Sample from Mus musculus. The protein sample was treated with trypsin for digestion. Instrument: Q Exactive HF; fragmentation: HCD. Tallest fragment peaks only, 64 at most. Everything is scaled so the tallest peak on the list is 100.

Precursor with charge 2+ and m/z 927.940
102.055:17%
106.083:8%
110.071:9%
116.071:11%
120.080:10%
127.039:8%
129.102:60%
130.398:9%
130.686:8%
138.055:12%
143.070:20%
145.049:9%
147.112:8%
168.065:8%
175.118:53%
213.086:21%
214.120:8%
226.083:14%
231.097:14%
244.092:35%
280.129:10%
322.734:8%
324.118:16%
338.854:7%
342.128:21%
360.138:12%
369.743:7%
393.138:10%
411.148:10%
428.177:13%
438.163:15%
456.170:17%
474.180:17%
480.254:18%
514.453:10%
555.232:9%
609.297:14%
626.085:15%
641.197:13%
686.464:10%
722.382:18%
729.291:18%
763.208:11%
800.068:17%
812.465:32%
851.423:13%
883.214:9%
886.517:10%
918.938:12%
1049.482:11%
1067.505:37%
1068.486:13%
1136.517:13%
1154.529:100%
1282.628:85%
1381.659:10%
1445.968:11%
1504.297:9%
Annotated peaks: {"y_1": 175.118, "y_4": 480.254, "y_5": 609.297, "y_6": 722.382, "y_7": 851.423, "y_9": 1067.505, "y_10": 1154.529, "y_11": 1282.628, "b_2": 231.097, "b_3": 360.138, "b_4": 474.180, "y_9-H2O": 1049.482, "y_10-H2O": 1136.517, "b_2-H2O": 213.086, "b_3-H2O": 342.128, "b_4-H2O": 456.170, "a_1": 102.055, "precursor-H2O(2+)": 918.938, "internal NV": 214.120, "internal EN-H2O": 226.083, "internal EN": 244.092, "immonium F": 120.080}
Top hit: ETENVKSSEEIESAFR
Match probability: 99%
Matched intensity: 55%
Backbone bonds with an ion: 11 of 15
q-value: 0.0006
Protein's organism: Mus musculus